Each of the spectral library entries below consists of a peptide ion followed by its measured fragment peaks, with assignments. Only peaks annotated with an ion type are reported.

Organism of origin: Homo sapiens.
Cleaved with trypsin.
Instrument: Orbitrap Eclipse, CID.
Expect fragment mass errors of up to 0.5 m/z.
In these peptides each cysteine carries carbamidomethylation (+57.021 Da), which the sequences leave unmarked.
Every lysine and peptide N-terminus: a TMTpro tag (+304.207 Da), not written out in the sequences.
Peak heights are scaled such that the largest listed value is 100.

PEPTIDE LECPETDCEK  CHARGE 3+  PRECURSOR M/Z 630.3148
370.75	19	y3++
418.30	6	b1
428.20	14	y4++
451.31	100	y1
452.30	18	y1 M+1
467.28	18	b5++
469.73	10	y5-H2O++
478.75	36	y5++
517.77	38	b6++
547.33	18	b2
566.37	21	b7-H2O++
575.26	39	b7++
580.34	53	y2
581.33	13	y2 M+1
591.89	27	y7++
646.34	11	b8-H2O++
655.33	17	b8++
671.79	8	y8++
707.35	64	b3
708.34	11	b3 M+1
710.93	17	b9-H2O++
719.86	32	b9++
740.39	20	y3
855.39	16	y4
933.41	34	b5
934.44	8	b5 M+1
956.44	6	y5
1034.43	12	b6
1035.44	6	b6 M+1
1149.49	18	b7
1150.48	6	b7 M+1
Match probability: 0.99

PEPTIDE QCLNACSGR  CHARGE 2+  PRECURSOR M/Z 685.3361
433.27	21	b1
462.17	5	y4-NH3
550.24	7	y5
593.33	12	b2
647.17	5	y6-NH3
664.29	100	y6
676.51	40	precursor-H2O++
706.33	9	b3
777.28	9	y7
820.35	16	b4
821.36	6	b4 M+1
891.43	19	b5
937.35	31	y8
938.34	13	y8 M+1
1051.45	11	b6
1138.41	8	b7
1139.47	5	b7 M+1
1195.42	10	b8
1196.53	6	b8 M+1
Match probability: 0.99

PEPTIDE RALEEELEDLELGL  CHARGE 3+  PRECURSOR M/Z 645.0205
302.22	5	y3
431.21	2	y4
532.28	3	b2
544.69	16	y5
617.38	74	a3
751.99	17	b10++
816.57	100	b11++
872.96	36	b12++
901.57	35	y8 or b13++
Match probability: 0.98